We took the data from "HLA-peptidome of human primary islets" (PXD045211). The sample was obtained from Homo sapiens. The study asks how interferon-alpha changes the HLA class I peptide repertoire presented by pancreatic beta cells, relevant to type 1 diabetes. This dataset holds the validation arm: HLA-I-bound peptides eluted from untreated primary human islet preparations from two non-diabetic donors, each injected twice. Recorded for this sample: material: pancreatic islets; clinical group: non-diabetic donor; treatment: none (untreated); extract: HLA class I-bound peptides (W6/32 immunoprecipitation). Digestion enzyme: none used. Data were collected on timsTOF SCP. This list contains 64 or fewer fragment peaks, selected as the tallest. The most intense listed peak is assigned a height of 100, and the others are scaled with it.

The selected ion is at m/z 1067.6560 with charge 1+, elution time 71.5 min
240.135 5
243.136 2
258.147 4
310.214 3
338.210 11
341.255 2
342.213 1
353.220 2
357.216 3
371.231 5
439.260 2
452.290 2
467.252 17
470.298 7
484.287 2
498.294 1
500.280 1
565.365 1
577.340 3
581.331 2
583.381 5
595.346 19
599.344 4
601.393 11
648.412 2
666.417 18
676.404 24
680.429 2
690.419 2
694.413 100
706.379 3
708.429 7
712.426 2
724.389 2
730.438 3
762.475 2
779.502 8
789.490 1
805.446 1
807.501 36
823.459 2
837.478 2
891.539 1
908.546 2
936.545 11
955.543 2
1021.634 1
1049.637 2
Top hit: [-17.0265]-QLLEKVIEL
Estimated confidence: confident, 99%
Matched intensity: 88%
From protein: Ethylmalonyl-CoA decarboxylase (ECHDC1, Q9NTX5)
Location: 85-93
What each peak is:
240.135  int EK-H2O
243.136  y2-H2O
258.147  int EK
310.214  a3
338.210  b3
341.255  int KVI
353.220  int LEK-H2O
357.216  int EKV
371.231  int LEK
439.260  a4
467.252  b4
470.298  int LEKV
577.340  b5-H2O
583.381  y5-H2O
595.346  b5
601.393  y5
666.417  a6
676.404  b6-H2O
694.413  b6
712.426  y6-H2O
730.438  y6
779.502  a7
789.490  b7-H2O
807.501  b7
908.546  a8
936.545  b8
1049.637  precursor-H2O